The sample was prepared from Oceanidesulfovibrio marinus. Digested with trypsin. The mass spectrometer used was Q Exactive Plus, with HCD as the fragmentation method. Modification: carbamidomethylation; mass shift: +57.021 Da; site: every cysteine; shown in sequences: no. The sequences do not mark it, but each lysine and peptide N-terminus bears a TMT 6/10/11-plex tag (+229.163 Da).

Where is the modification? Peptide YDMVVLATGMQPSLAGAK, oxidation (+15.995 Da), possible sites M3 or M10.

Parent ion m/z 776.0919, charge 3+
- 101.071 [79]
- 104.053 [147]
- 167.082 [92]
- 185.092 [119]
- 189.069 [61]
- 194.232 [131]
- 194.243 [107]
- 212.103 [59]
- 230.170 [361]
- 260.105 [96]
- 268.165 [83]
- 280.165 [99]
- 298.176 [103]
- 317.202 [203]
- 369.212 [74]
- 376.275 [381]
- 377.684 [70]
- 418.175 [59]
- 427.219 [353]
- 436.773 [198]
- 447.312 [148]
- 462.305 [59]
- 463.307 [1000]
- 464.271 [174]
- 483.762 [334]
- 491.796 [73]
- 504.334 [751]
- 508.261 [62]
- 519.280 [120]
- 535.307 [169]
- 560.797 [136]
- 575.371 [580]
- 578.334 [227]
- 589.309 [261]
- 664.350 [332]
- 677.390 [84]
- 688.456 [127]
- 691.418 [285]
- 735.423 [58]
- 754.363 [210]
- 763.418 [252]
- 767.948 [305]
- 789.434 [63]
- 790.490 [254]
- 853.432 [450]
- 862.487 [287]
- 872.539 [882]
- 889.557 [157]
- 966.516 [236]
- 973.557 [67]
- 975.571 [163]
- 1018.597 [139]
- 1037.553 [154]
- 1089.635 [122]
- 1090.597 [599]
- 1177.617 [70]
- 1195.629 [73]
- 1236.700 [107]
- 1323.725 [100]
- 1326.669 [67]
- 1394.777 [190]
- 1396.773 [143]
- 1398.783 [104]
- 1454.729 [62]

Compatible with b4 at 754.363, b5 at 853.432 and b6 at 966.516: M3. Not compatible: M10. Answer: M3 (YDM[+15.9949]VVLATGMQPSLAGAK).

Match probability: 99%
Fragment matches:
101.071: immonium Q
104.053: immonium M
230.170: whole tag
280.165: internal-PSL-18
298.176: internal-PSL
369.212: internal-PSLA
376.275: y1
418.175: internal-TGMQ
436.773: y7^2
447.312: y2
491.796: y8-18^2
504.334: y3
508.261: b2
575.371: y4
688.456: y5
754.363: b4
789.434: b5-64
853.432: b5
872.539: y7
966.516: b6
973.557: b7-64
1037.553: b7
1177.617: b9-18
1195.629: b9
1326.669: b10
1454.729: b11
Apparently also in the isolation window: SFAEVVLDSK, charge 2, m/z 776.95; its peaks: y2 463.307, b2 464.271, b3 535.307, y3 578.334, b4 664.350, y4 691.418, b5 763.418, y5 790.490, b6 862.487, y6 889.557, b7 975.571, y7 1018.597, y8 1089.635, b8 1090.597, y9 1236.700